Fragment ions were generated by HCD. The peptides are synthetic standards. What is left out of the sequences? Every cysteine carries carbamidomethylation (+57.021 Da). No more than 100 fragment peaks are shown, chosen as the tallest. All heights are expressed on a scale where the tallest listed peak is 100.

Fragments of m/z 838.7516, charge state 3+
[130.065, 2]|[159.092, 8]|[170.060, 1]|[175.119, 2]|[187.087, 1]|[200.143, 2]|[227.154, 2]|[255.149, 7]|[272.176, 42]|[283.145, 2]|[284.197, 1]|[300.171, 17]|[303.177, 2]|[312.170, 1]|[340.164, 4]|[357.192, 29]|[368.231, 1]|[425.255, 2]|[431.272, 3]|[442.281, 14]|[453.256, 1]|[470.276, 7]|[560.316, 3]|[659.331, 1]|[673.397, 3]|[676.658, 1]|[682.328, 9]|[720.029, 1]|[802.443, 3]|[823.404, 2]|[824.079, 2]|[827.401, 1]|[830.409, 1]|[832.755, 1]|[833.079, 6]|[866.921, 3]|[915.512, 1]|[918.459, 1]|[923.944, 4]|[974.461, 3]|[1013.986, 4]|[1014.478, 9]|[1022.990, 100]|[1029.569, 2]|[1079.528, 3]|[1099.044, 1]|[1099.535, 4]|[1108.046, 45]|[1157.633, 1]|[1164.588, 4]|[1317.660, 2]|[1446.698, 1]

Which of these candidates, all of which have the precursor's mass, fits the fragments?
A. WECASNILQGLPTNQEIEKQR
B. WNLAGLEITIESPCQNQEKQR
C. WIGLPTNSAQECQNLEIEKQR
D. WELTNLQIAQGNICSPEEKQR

WIGLPTNSAQECQNLEIEKQR (C). Count of matched b and y ions: 7 for A, 5 for B, 23 for C and 5 for D.

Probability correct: 99%
Annotation: 159.092 imm W, 175.119 y1, 272.176 a2, 284.197 IGL internal, 300.171 b2, 303.177 y2, 357.192 b3, 431.272 y3, 442.281 a4, 470.276 b4, 560.316 y4, 659.331 y10(2+), 673.397 y5, 802.443 y6, 823.404 y13(2+), 832.755 prec-H2O(3+), 833.079 prec-NH3(3+), 866.921 y14(2+), 915.512 y7, 923.944 y15(2+), 974.461 y16(2+), 1013.986 y17-H2O(2+), 1014.478 y17-NH3(2+), 1022.990 y17(2+), 1029.569 y8, 1079.528 y18(2+), 1099.044 y19-H2O(2+), 1099.535 y19-NH3(2+), 1108.046 y19(2+), 1157.633 y9, 1164.588 y20(2+), 1317.660 y10, 1446.698 y11